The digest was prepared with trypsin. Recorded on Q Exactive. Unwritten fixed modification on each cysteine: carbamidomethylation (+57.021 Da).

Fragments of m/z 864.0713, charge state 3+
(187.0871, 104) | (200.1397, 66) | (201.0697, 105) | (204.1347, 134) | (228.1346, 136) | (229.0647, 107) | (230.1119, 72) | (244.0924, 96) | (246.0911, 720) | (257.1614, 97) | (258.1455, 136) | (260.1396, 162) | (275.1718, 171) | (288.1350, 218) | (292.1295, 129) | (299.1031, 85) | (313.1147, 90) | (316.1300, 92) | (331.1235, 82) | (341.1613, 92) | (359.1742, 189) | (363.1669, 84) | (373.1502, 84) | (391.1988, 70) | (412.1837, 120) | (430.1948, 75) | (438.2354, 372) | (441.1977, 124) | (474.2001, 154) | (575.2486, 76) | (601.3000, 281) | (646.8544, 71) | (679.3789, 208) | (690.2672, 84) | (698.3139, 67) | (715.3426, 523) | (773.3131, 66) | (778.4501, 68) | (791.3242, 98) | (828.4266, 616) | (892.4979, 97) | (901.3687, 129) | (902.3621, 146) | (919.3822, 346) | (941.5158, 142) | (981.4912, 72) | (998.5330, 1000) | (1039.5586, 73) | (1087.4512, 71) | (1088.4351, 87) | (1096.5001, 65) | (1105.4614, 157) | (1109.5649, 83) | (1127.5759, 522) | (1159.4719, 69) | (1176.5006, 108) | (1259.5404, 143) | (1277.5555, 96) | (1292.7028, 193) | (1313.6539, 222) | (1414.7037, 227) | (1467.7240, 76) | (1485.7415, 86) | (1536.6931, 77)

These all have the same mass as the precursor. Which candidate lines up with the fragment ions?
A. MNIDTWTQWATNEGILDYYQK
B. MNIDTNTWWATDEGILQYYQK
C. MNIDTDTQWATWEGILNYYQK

MNIDTDTQWATWEGILNYYQK, choice C. Matched b and y ions stand at 9 for A, 7 for B and 20 for C.

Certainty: 99%
Fragment assignments: 200.1397: int(NI-CO), 228.1346: int(NI), 229.0647: b2-NH3, 230.1119: int(TQ), 246.0911: b2, 257.1614: y2-H2O, 258.1455: y2-NH3, 260.1396: int(TW-CO), 275.1718: y2, 288.1350: int(TW), 292.1295: int(YQ), 316.1300: int(WE), 341.1613: b3-H2O, 359.1742: b3, 373.1502: int(WEG), 391.1988: int(LNY), 438.2354: y3, 474.2001: b4, 575.2486: b5, 601.3000: y4, 698.3139: y5-NH3, 715.3426: y5, 773.3131: b7-H2O, 791.3242: b7, 828.4266: y6, 901.3687: b8-H2O, 902.3621: b8-NH3, 919.3822: b8, 941.5158: y7, 998.5330: y8, 1087.4512: b9-H2O, 1088.4351: b9-NH3, 1105.4614: b9, 1109.5649: y9-H2O, 1127.5759: y9, 1159.4719: b10-NH3, 1176.5006: b10, 1259.5404: b11-H2O, 1277.5555: b11, 1313.6539: y10, 1414.7037: y11, 1467.7240: y12-H2O, 1485.7415: y12